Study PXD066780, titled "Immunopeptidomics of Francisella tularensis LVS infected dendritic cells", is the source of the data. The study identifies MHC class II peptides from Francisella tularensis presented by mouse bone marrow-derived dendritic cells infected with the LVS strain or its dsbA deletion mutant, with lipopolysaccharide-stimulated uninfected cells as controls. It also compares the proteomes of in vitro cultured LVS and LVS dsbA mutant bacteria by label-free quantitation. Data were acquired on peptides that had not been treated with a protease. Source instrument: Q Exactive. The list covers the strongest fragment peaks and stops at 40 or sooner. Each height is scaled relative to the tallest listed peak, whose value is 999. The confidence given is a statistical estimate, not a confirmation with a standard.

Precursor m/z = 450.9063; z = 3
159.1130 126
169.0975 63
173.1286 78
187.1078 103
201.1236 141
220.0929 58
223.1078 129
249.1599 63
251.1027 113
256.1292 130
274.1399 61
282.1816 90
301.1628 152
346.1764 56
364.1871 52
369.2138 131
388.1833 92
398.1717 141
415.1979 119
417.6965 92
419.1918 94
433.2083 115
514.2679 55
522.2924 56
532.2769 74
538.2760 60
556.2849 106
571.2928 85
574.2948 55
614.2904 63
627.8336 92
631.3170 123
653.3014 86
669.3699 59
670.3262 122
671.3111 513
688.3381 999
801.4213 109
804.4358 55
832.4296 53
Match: LSVSYIGSRPASN [99%]
Modified residues: none
Elemental formula: C58H95N17O20
Monoisotopic mass: 1349.6939 Da
Share of listed intensity explained: 72%
Bond coverage: 6 of 12
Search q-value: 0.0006
Protein: Alpha-2-macroglobulin (A2M, Q7SIH1)
Protein positions: 1402-1414
Species: Bos taurus
Residues the ladder does not order: L1-S2, V3-Y5, S8-R9, P10-A11, S12-N13
Interpreted peaks: y2 at 220.0929, y4 at 388.1833, y6 at 631.3170, y7 at 688.3381, y8 at 801.4213, b2 at 201.1236, y6-NH3 at 614.2904, y7-H2O at 670.3262, y7-NH3 at 671.3111, b3-H2O at 282.1816, b4-H2O at 369.2138, b5-H2O at 532.2769, a2 at 173.1286, internal-SV-CO at 159.1130, internal-PA at 169.0975, internal-SV at 187.1078, internal-SY-CO at 223.1078, internal-SY at 251.1027, internal-PAS at 256.1292, internal-SVS at 274.1399, internal-GSR at 301.1628, internal-SYI-H2O at 346.1764, internal-SYI at 364.1871